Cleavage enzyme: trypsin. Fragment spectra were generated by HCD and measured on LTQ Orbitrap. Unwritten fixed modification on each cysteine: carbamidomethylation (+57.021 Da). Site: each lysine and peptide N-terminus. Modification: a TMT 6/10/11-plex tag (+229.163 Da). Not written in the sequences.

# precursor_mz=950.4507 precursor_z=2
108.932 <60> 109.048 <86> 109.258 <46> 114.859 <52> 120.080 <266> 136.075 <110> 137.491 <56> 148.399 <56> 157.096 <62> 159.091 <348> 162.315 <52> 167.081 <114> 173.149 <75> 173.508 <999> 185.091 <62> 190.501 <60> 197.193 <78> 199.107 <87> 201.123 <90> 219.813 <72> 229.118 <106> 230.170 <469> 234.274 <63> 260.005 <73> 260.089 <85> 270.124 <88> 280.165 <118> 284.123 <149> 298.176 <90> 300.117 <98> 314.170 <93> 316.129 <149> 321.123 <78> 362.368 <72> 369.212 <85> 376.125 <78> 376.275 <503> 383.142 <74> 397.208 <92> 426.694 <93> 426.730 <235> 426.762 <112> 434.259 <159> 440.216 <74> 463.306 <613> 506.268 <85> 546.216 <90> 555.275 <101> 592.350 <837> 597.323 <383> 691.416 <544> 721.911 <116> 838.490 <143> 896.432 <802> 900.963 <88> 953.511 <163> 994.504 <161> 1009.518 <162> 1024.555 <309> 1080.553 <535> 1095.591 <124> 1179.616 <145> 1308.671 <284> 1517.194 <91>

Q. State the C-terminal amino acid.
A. G, that is, glycine.

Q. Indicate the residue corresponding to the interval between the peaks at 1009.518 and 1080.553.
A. The residue mass of alanine (A) is 71.037, which matches the gap of 71.035.

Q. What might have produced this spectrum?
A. GFYPSDIAVEWESNG
Match probability: 99%

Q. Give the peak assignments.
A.
- imm. F, 120.080
- imm. Y, 136.075
- imm. W, 159.091
- whole tag, 230.170
- y3-NH3, 260.089
- internal PSD, 300.117
- b2, 434.259
- b3, 597.323
- b6, 896.432
- b7, 1009.518
- b8, 1080.553
- b9, 1179.616
- b10, 1308.671

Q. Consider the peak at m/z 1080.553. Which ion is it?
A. m/z 1080.553: b8, the first 8 residues (GFYPSDIA), charge 1+.

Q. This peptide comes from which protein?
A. Immunoglobulin gamma-1 heavy chain (P0DOX5), residues 373 to 387 (shared; other genes: 2).

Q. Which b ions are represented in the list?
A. b2, b3, b6, b7, b8, b9 and b10.